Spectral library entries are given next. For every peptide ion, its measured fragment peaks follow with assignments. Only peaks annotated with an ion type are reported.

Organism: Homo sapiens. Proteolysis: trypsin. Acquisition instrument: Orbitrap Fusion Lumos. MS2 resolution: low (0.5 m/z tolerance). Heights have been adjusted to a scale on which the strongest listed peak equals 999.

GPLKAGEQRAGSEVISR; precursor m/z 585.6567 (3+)
262.04 (238) y2
268.07 (259) b3
302.05 (165) y5++
313.12 (200) b9+++
375.10 (360) y3
396.10 (367) b4
467.14 (999) b5
468.14 (245) b5 13C
474.22 (236) y4
552.24 (187) y10++
747.20 (239) y7 or b15++
Posterior probability: 0.99

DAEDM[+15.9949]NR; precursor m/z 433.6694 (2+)
157.98 (94) y1-NH3
158.90 (999) a2
175.03 (301) y1
186.97 (225) b2
288.95 (83) y2
436.04 (138) y3
551.02 (207) y4
680.05 (174) y5
Posterior probability: 0.99